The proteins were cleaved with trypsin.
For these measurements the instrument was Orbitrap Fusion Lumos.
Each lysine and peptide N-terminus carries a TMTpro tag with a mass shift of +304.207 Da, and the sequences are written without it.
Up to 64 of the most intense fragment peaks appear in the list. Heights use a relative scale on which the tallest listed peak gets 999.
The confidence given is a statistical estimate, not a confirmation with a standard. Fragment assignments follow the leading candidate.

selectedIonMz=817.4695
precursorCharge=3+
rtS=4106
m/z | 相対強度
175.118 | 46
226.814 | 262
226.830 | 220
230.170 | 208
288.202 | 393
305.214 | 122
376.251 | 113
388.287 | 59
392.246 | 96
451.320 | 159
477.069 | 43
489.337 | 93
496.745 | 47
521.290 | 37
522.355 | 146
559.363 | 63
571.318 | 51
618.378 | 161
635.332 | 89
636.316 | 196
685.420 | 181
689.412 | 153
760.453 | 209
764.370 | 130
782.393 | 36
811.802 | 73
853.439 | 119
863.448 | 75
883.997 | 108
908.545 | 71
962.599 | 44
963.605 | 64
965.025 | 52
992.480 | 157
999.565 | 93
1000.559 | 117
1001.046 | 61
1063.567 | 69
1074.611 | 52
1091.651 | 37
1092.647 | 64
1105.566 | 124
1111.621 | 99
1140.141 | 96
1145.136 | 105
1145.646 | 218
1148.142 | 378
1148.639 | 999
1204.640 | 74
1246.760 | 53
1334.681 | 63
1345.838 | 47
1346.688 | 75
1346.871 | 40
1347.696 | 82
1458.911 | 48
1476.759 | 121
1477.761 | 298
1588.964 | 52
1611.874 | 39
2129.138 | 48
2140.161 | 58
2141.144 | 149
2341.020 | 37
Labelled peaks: y1 451.320 | y2 522.355 | y3 685.420 | y4²⁺ 559.363 | y5 1246.760 | y6 1345.838 | y7 1458.911 | b1 392.246 | b2 521.290 | b3 636.316 | b4 764.370 | b5 863.448 | b6 992.480 | b7 1105.566 | b8 1204.640 | b11²⁺ 965.025 | b12²⁺ 1000.559 | parent-NH3³⁺ 811.802 | cleaved tag 305.214
Candidate: SEDQVELVEKYAK, probability 0.99
Error: -0.8 ppm
Intensity explained: 25%
Stretches of unproven order: none